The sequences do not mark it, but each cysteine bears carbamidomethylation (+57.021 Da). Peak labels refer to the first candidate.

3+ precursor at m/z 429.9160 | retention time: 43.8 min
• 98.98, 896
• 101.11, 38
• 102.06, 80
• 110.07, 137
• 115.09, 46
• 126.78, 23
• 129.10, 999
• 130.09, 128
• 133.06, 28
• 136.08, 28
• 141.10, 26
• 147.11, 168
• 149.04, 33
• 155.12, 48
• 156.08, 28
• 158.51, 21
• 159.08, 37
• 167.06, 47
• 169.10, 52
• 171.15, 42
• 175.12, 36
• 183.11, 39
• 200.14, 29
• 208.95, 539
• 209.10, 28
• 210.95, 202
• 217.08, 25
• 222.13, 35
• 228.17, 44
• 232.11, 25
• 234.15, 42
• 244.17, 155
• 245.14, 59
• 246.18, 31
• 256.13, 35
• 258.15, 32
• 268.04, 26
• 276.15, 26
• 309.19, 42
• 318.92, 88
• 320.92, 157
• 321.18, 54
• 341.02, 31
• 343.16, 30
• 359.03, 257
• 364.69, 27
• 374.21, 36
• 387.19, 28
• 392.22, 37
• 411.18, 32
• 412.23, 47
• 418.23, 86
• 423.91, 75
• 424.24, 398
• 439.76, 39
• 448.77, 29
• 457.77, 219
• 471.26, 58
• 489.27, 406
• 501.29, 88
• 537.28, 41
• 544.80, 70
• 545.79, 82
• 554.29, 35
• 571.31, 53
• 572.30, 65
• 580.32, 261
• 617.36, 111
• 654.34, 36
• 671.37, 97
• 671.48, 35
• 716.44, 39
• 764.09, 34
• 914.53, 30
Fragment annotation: 147.11 is y1 +K; 234.15 is y2 +S; 321.18 is y3 +S; 392.22 is y4 +A; 489.27 is y5 +P; 245.14 is y5²⁺; 617.36 is y6 +K; 309.19 is y6²⁺; 716.44 is y7 +V; 914.53 is y9 +PT; 457.77 is y9²⁺; 501.29 is y10²⁺ +S; 544.80 is y11²⁺ +S; 580.32 is y12²⁺ +A; 200.14 is b2 +KA; 374.21 is b4 +SS; 471.26 is b5 +P; 572.30 is b6 +T; 671.37 is b7 +V; 448.77 is b9²⁺ +KP; 571.31 is b12²⁺ +ASS; 129.10 is y1-H2O; 130.09 is y1-NH3; 183.11 is b2-NH3; 554.29 is b6-H2O; 654.34 is b7-NH3; 439.76 is b9-H2O²⁺; 101.11 is a1; 423.91 is p-H2O³⁺; 424.24 is p-NH3³⁺; 256.13 is int(PAS); 343.16 is int(ASSP)
Peptide: KASSPTVKPASSK (0.99)
Modified residues: none
Share of listed intensity explained: 51%
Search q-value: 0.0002
From protein: Replication factor C subunit 1 (RFC1, P38630)
Residues: 77-89
Organism: Saccharomyces cerevisiae
Observed mass: 1286.726 Da
Stretches of unproven order: none

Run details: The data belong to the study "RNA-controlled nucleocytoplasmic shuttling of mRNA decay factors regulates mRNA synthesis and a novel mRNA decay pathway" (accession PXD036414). The material is from Saccharomyces cerevisiae. The sample: treatment: anti-FLAG pull-down (bait Xrn1-FLAG); extract: SDS-PAGE in-gel tryptic digest. Digestion: trypsin. Instrument: Q Exactive; fragmentation: HCD.